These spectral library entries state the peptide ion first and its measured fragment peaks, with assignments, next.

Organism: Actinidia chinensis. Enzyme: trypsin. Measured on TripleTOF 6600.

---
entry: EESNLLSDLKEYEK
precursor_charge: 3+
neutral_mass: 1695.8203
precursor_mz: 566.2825
productMz: [120.080,129.098,136.076,157.133,195.077,202.084,213.090,229.117,231.096,241.081,259.091,294.187,296.196,324.187,328.119,376.182,379.129,405.222,414.173,424.143,442.159,462.735,506.253,537.227,554.942,555.240,560.281,568.272,648.333,668.329,676.362,682.329,761.434,779.383,784.393,811.349,812.373,843.485,860.437,863.421,863.466,868.375,903.508,924.465,959.420,1010.373,1011.504,1069.408,1069.481,1124.581,1124.595,1237.670,1337.552,1405.773,1421.129,1421.728,1438.744]
height: [32,18,14,14,27,18,18,14,14,41,14,14,14,14,14,14,14,14,23,14,32,14,100,23,5,82,47,27,18,18,36,28,18,14,18,23,18,9,18,5,5,14,9,18,9,9,27,5,5,82,9,41,4,4,4,23,77]
annotation: [null,null,"Y immonium",null,null,null,null,"internal DL","a2","b2-H2O","b2",null,null,null,"b3-H2O",null,null,"y6^2",null,null,"b4-H2O","y7^2","y8^2",null,null,"b5-H2O","precursor-H2O^3","y4",null,"b6-H2O","y11^2",null,null,null,"y13^2",null,null,null,null,null,null,null,null,"y7",null,null,"y8",null,null,"y9",null,"y10",null,null,null,"y12-NH3","y12"]
Probability correct: 99%